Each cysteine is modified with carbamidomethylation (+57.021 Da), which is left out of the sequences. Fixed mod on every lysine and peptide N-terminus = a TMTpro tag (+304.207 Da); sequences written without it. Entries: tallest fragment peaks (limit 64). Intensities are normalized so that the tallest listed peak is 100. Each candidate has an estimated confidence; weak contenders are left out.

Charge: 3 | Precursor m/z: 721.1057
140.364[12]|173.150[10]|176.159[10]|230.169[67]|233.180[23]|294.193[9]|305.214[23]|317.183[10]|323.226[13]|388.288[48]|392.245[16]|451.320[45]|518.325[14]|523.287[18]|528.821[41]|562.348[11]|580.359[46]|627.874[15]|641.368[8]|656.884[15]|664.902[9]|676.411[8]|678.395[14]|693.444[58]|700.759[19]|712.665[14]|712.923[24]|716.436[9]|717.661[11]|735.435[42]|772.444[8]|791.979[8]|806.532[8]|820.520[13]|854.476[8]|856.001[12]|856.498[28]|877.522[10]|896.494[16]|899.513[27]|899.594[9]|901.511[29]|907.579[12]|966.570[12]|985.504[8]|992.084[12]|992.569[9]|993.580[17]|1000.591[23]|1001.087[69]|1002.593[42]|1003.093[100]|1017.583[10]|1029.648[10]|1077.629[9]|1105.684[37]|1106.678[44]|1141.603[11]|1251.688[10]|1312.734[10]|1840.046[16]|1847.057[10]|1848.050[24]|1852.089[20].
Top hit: SMTKPTTIIEK (prob. 0.99)
Mods: only the fixed ones | Molecular formula: C78[13C]21H172N16[15N]6O27S | Mass error: -2.6 ppm | Explained intensity: 30% | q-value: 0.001 | Protein: Fatty acid-binding protein, heart (FABP3, P05413) | Precursor neutral mass: 2160.295 Da | Order taken from the database: T3-K4, P5-T6
Fragment annotation:
* 693.444 = y3
* 580.359 = y2
* 451.320 = y1
* 1106.678 = y7 M+1
* 528.821 = b4++
* 1105.684 = y7
* 305.214 = intact tag
* 523.287 = b2
* 392.245 = b1
* 627.874 = b6++
* 678.395 = b7++
* 856.001 = b10++
* 907.579 = y5
* 562.348 = y2-H2O
* 676.411 = y3-NH3
* 806.532 = y4

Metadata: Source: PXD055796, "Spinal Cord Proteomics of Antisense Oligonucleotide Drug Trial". organism=Homo sapiens. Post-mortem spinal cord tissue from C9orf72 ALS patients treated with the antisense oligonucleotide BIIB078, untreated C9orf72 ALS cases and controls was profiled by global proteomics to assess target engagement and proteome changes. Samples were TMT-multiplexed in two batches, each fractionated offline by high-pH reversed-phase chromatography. Recorded for this sample: run type: fraction series; material: spinal cord tissue; extract: high-pH reversed-phase peptide fraction; fraction: 25. The peptides result from digestion with trypsin. Instrument used: Orbitrap Astral. Fragmentation used: HCD.